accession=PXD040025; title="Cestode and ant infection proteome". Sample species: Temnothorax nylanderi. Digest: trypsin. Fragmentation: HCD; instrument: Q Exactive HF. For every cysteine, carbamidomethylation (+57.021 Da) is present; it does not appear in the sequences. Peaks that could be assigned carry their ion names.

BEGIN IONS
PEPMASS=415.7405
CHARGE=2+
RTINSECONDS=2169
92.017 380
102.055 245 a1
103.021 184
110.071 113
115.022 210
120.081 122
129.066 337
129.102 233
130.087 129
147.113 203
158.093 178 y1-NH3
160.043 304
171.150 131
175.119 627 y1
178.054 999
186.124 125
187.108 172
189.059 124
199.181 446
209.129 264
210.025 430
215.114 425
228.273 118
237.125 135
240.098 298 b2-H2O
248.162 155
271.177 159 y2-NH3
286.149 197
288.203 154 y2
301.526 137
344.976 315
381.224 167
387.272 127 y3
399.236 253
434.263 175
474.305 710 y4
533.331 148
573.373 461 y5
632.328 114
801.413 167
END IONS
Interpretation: EQVSVIR
Probability: 0.98
Mods: none; Elemental formula: C35H63N11O12; Precursor mass error: +0.8 ppm; Intensity explained: 29%; Bonds covered: 5 of 6; Precursor neutral mass: 829.466 Da; Residues the ladder does not order: E1-Q2